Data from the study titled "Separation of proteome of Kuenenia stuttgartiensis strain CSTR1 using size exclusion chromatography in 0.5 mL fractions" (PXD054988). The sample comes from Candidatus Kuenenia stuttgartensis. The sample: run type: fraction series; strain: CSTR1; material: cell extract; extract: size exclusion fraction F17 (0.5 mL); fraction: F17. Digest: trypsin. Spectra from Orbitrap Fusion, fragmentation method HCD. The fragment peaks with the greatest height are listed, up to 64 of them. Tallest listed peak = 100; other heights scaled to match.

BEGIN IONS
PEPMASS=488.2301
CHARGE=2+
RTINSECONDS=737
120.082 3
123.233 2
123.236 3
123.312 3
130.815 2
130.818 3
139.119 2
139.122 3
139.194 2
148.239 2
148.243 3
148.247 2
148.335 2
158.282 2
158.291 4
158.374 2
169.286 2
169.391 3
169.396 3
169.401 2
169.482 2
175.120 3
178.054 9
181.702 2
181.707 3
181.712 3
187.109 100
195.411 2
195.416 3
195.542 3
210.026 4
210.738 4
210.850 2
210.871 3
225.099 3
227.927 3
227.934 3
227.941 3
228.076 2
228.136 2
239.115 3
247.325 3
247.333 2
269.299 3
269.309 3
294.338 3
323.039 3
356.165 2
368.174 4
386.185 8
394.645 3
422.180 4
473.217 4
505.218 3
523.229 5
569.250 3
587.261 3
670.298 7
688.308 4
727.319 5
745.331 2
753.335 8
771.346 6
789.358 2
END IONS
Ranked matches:
  FTHSNTTPA, 0.98
Modifications: none
Molecular formula: C42H62N12O15
Error: -0.1 ppm
Bond coverage: 5 of 8
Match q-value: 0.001
Precursor neutral mass: 974.446 Da
Cleavage: one end was not made by the enzyme
Order taken from the database: F1-H3, P8-A9
Labelled peaks: y2 187.11 | b3 386.19 | b4 473.22 | b5 587.26 | b6 688.31 | b7 789.36 | b3-18 368.17 | b5-18 569.25 | b6-18 670.30 | b7-18 771.35 | internal HS 225.10 | internal TH 239.12 | imm(F) 120.08